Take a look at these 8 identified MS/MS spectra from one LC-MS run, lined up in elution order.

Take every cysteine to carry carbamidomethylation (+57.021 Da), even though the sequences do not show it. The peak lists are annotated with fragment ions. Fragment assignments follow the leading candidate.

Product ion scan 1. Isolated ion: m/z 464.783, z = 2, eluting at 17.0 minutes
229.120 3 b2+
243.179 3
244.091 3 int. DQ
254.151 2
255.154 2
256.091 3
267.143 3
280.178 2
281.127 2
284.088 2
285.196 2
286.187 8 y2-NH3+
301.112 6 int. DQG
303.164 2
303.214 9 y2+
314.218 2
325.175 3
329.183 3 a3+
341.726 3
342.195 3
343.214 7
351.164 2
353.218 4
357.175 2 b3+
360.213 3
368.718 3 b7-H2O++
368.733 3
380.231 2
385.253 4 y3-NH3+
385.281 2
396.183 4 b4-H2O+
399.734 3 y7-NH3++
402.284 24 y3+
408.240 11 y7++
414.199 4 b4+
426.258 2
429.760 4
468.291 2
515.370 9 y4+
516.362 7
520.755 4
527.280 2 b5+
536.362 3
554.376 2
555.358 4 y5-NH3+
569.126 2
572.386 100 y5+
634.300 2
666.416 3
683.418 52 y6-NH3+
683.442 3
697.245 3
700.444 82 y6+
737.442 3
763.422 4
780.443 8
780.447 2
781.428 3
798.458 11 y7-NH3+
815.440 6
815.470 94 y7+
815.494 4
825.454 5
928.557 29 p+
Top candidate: IDQGIVKR
ID confidence: 0.99
Alternative assignments: none close
Modifications: none | Intensity explained: 78% | Backbone bonds with an ion: 6 of 7 | From protein: Transcription antitermination protein NusB (nusB, B8H535)

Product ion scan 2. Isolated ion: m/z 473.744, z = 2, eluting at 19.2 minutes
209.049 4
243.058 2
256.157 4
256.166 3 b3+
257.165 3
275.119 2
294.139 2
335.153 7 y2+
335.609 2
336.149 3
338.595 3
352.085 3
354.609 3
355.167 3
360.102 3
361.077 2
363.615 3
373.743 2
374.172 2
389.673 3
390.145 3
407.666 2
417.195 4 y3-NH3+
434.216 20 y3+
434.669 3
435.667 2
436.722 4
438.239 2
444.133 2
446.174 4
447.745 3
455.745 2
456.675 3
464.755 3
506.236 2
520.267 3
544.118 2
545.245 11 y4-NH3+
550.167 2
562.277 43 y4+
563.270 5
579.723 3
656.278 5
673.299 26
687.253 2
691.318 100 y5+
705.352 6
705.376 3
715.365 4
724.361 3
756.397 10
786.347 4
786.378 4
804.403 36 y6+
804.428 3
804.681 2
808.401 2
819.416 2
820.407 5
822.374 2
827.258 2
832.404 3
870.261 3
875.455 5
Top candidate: AALEQVCR
ID confidence: 0.99
Alternative assignments: none close
Modifications: only the fixed ones | Intensity explained: 53% | Backbone bonds with an ion: 5 of 7 | From protein: NAD(P)H-quinone reductase (CCNA_00279, A0A0H3C375)

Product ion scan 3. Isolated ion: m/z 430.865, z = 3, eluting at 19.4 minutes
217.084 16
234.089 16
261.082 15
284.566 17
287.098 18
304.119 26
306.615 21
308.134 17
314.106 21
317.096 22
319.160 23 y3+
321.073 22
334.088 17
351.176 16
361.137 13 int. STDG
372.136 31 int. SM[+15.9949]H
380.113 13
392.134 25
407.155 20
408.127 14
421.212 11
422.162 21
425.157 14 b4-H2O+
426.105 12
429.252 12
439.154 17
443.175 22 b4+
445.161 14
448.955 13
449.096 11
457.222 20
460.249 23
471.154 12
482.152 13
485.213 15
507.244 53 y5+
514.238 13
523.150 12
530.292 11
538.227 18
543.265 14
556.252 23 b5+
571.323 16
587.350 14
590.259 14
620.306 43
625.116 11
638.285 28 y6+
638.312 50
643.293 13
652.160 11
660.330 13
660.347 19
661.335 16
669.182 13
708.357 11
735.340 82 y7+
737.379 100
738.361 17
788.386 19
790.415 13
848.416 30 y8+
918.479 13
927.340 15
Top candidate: ASM[+15.9949]HLPMSTDGK
ID confidence: 0.90
Alternative assignments: none close
Modifications: oxidation on M3 | Intensity explained: 24% | Backbone bonds with an ion: 5 of 11 | From protein: Methylcrotonyl-CoA carboxylase biotin-containing subunit (CCNA_02250, A0A0H3C9X8)

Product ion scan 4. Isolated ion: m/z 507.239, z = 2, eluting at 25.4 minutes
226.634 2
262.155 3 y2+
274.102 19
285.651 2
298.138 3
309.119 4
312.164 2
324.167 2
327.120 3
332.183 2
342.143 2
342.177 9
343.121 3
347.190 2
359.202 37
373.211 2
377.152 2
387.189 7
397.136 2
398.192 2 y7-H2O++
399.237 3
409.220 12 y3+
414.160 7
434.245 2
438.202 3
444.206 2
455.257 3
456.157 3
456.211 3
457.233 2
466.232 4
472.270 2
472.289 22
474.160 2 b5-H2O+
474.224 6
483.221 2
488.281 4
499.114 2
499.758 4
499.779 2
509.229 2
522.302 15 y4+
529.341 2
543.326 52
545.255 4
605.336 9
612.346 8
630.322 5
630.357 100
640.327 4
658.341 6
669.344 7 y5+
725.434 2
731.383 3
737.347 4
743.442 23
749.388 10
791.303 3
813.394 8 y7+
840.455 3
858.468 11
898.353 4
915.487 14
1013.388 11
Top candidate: EAGSM[+15.9949]LFSR
ID confidence: 0.90
Alternative assignments: none close
Modifications: oxidation on M5 | Intensity explained: 10% | Backbone bonds with an ion: 5 of 8 | From protein: Aminotransferase (CCNA_01446, A0A0H3C7C8)

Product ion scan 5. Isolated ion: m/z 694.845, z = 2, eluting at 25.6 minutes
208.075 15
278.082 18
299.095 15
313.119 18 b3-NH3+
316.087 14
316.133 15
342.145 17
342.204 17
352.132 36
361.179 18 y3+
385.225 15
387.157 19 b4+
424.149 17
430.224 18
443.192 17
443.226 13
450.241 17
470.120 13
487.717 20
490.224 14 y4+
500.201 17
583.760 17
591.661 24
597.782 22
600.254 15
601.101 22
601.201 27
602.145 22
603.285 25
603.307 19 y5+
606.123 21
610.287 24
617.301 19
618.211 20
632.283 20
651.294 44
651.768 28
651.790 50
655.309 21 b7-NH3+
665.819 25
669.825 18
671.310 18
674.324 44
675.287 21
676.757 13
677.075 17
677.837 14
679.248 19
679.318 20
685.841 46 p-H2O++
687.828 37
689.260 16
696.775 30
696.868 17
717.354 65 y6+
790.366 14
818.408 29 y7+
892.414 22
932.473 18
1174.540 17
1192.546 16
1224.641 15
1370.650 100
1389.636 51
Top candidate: QNSGALTNIEADR
ID confidence: 0.99
Alternative assignments: none close
Modifications: none | Intensity explained: 17% | Backbone bonds with an ion: 6 of 12 | From protein: Uncharacterized protein (CCNA_01119, A0A0H3C7C6)

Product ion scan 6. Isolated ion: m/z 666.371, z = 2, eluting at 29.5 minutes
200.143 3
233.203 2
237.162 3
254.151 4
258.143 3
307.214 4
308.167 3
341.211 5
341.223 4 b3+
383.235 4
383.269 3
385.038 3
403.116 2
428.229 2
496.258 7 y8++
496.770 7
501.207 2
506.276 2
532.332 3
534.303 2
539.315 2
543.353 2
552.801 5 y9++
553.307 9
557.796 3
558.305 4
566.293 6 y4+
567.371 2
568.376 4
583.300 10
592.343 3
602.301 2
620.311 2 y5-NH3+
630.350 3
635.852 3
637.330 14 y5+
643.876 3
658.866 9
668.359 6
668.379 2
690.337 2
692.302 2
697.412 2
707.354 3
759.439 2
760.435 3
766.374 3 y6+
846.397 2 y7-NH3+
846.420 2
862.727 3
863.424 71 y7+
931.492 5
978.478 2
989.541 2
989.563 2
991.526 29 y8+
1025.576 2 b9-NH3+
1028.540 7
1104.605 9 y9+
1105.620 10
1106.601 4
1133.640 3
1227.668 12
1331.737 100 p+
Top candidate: NIIKPEALYDR
ID confidence: 0.99
Alternative assignments: none close
Modifications: none | Intensity explained: 57% | Backbone bonds with an ion: 6 of 10 | From protein: N-methylhydantoinase HyuB (CCNA_02454, A0A0H3C9T9)

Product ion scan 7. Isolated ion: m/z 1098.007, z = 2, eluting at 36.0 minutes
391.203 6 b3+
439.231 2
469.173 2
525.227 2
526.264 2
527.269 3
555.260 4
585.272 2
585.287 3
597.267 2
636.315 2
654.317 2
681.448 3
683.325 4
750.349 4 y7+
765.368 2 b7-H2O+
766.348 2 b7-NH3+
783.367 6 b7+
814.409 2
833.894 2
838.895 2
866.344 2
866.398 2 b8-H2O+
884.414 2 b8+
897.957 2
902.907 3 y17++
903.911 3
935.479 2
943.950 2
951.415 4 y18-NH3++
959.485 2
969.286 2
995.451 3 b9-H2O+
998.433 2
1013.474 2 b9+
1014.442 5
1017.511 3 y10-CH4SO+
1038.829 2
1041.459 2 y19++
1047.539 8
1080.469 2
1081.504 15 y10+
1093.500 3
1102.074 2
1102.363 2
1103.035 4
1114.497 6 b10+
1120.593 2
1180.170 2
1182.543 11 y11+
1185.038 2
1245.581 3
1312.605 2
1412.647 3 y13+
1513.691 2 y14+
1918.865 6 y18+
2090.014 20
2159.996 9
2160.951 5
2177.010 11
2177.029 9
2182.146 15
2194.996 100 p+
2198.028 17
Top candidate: LYNYGATTETPFSDM[+15.9949]NGLGK
ID confidence: 0.90
Alternative assignments: none close
Modifications: oxidation on M15 | Intensity explained: 51% | Backbone bonds with an ion: 9 of 19 | From protein: Aminopeptidase N (CCNA_03680, A0A0H3CCT8)

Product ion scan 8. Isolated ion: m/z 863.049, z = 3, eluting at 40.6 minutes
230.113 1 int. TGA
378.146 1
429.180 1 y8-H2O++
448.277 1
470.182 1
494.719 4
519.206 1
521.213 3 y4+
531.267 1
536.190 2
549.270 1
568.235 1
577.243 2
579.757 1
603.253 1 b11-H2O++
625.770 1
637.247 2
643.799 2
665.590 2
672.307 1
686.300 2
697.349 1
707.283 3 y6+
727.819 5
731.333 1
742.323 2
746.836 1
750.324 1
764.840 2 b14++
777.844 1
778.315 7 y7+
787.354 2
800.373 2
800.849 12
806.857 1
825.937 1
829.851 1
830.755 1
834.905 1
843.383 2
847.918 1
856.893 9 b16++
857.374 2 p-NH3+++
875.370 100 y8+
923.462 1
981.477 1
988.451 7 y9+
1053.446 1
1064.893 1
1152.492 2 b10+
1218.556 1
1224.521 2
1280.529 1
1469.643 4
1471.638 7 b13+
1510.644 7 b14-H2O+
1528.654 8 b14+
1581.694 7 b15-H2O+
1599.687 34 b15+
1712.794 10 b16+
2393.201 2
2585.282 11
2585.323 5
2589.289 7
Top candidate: CYDSLAHGFTAFTGAIPAADDACR
ID confidence: 0.90
Alternative assignments: none close
Modifications: only the fixed ones | Intensity explained: 67% | Backbone bonds with an ion: 8 of 23 | From protein: Acetyl esterase (CCNA_00810, A0A0H3C6L6)

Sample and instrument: The biological source of the sample is Caulobacter vibrioides NA1000. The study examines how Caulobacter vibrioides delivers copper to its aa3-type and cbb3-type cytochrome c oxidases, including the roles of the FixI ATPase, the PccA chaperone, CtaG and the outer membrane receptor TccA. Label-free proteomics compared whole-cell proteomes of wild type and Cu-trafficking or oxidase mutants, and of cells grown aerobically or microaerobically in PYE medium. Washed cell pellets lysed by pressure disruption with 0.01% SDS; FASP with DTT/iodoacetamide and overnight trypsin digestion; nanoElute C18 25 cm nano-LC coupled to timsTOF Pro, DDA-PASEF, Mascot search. Recorded for this sample: strain: NA1000; material: whole cells. Protein digestion was performed with trypsin. What were the spectra measured on? timsTOF Pro.